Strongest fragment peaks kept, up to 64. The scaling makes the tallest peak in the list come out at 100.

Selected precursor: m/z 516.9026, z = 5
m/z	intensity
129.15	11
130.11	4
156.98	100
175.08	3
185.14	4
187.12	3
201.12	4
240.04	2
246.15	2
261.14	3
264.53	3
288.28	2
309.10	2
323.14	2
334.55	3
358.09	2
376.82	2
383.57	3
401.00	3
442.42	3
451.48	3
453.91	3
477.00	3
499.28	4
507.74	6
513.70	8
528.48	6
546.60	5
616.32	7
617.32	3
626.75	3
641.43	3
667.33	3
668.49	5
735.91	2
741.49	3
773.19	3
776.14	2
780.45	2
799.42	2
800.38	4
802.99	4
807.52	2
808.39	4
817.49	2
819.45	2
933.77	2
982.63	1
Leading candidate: KEVFRPLKPAGEVDLTALAKELR (90%)
Mods: none | Molecular formula: C117H198N32O33 | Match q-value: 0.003 | Observed mass: 2579.477 Da | Residues the ladder does not order: K1-E2, V3-T16, A17-L18, A19-E21
Labelled peaks:
156.98: y(1)-H2O
129.15: b(2) 2+
513.70: precursor-H2O 5+
616.32: y(5)
800.38: y(7)
175.08: y(1)
617.32: y(5) isotope
288.28: y(2)
240.04: b(2)-H2O

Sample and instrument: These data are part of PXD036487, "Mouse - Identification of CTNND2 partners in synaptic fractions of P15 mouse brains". Sample from Mus musculus. The sample: strain: Swiss; material: brain synaptic membrane fraction; time: postnatal day 15. Peptides were produced with trypsin as the protease. Measured on Orbitrap Fusion (HCD). Fragment tolerance: 0.5 m/z.